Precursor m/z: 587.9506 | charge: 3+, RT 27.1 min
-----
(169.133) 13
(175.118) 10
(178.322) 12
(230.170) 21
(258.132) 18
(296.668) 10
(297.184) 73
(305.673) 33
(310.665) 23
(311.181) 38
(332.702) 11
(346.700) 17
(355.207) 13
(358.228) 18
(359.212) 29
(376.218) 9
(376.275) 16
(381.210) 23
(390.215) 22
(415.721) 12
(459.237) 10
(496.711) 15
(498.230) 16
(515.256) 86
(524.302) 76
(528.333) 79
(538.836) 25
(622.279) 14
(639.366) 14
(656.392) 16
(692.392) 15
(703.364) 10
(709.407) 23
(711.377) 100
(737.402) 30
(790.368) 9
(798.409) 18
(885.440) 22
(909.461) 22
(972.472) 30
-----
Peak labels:
y1 175.118
y5 515.256
y5^2 258.132
y7 711.377
y8 798.409
y9 885.440
y10 972.472
b2 358.228
b4 622.279
b6 790.368
y5-17 498.230
b4-98 524.302
b6-98 692.392
internal SPVP 381.210
intact tag 230.170
Interpretation: [TMT6plex]-AGPS[Phospho]PASSSPVPGGER - 99%
Chemical formula: C68[13C]4H118N20[15N]O28P | Theoretical neutral mass: 1760.8297 Da | Matched intensity: 45% | Bonds covered: 8 of 15 | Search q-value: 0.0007 | Source protein: SRSF protein kinase 3 (Srpk3, Q9Z0G2) | Position in protein: 325-340 | Observed mass: 1760.830 Da

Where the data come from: This sample is of Mus musculus origin. Sample conditions: strain: C57BL/6J; material: quadriceps muscle; extract: TiO2 phosphopeptide enrichment (acetyl-lysine flow-through); sex: female; mixed groups: young, aged, aged + Corylin, pooled reference. Proteolysis was carried out with trypsin. Mass spectrometer used: Orbitrap Fusion Lumos.